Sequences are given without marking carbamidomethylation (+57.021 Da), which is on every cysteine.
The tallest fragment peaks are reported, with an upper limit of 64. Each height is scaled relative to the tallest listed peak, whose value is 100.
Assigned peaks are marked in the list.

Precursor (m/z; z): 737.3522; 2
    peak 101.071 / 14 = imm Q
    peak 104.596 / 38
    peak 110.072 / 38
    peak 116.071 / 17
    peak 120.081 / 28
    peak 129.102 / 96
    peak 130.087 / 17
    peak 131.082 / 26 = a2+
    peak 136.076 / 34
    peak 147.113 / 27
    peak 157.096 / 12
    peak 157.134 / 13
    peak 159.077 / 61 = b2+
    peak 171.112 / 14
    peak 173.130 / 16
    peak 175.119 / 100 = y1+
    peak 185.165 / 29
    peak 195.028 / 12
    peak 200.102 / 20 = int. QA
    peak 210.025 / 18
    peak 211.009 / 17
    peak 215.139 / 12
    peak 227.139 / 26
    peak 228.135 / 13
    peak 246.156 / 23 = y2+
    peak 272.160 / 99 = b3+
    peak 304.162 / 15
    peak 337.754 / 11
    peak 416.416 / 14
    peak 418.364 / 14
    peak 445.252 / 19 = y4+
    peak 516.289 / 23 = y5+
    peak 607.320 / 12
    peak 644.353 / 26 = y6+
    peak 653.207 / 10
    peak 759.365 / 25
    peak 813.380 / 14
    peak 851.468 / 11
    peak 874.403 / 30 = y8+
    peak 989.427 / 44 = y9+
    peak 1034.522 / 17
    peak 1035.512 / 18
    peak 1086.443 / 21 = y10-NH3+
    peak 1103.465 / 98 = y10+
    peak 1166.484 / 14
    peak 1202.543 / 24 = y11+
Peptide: SALVNDDDQAQAAR
Probability correct: 0.99
Modified residues: none
Monoisotopic mass: 1472.6855 Da
Explained intensity: 49%
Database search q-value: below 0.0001
From protein: Calcineurin-like phosphoesterase family protein (L490_0104, A0ABR4RKB8)
Position in protein: 523-536
Observed mass: 1472.690 Da
Residues whose order the peaks leave open: S1-A2, Q11-A12

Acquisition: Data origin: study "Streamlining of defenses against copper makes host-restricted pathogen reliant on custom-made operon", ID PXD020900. Organism of origin: Bordetella bronchiseptica. Sample conditions: material: cells; medium: Stainer-Scholte medium. The protein sample was treated with trypsin for digestion. Data were collected on Q Exactive.